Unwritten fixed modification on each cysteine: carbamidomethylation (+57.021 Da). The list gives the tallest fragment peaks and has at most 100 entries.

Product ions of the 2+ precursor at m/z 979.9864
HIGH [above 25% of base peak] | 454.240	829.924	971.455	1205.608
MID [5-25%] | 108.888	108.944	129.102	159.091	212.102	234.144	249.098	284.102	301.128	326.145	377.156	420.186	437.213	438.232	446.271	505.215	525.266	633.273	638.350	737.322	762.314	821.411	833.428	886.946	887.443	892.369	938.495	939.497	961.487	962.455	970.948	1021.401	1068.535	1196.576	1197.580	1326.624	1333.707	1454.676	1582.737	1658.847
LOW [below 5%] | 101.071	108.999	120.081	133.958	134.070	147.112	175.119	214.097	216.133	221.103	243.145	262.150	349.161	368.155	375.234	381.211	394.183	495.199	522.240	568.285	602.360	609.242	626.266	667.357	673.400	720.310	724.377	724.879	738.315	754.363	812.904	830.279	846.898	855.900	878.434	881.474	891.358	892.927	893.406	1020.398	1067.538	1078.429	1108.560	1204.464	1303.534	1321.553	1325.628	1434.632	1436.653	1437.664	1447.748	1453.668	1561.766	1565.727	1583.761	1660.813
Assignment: WNPNNKPFQCAGVALSR (0.99)
Modifications: only the fixed ones
Elemental formula: C86H131N27O24S
Monoisotopic mass: 1957.9581 Da
Precursor error: +0.1 ppm
Backbone bonds with an ion: 14 of 16
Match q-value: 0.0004
Cleavage: one end was not made by the enzyme
Fragment ions: Q immonium = 101.071 | F immonium = 120.081 | W immonium = 159.091 | y(1) = 175.119 | internal NP = 212.102 | internal NK = 243.145 | y(2) = 262.150 | b(2)-17 = 284.102 | b(2) = 301.128 | internal NPN = 326.145 | y(3) = 375.234 | y(4) = 446.271 | internal PNNK = 454.240 | b(4)-17 = 495.199 | y(6) = 602.360 | b(5)-17 = 609.242 | b(5) = 626.266 | y(12)^2 = 667.357 | y(7) = 673.400 | y(13)^2 = 724.377 | y(13)^2 isotope = 724.879 | b(6) = 754.363 | y(15)-17^2 = 821.411 | y(15)^2 = 829.924 | y(8) = 833.428 | y(16)-17^2 = 878.434 | y(16)^2 = 886.946 | y(16)^2 isotope = 887.443 | b(16)^2 = 892.927 | y(9) = 961.487 | y(10) = 1108.560 | y(11) = 1205.608 | y(12) = 1333.707 | y(13) = 1447.748 | y(15) = 1658.847

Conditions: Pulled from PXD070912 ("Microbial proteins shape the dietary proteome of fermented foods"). Sample details: material: tempeh; extract: SDS lysate, S-Trap tryptic peptides. The digest was prepared with trypsin. Instrument: Orbitrap Exploris 480 (fragmentation by HCD).